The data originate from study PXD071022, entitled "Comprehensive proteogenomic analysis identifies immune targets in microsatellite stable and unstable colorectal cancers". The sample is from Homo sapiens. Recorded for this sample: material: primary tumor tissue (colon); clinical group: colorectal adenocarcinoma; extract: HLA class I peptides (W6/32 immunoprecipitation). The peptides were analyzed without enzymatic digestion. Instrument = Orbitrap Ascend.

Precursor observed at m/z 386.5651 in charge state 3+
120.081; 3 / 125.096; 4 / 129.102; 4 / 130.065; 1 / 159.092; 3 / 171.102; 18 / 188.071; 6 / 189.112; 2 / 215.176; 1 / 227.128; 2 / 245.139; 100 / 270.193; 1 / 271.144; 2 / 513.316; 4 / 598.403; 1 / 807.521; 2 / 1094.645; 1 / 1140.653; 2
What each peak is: imm(W) at 159.092; b2 at 270.193; b4 at 513.316; b7-H2O at 807.521
Assignment: RLKDIKAQW (strong)
Calculated mass: 1156.6717 Da
Explained intensity: 6%
Bonds covered: 2 of 8
Source protein: Nesprin-3 (SYNE3, Q6ZMZ3)
Residues: 86-94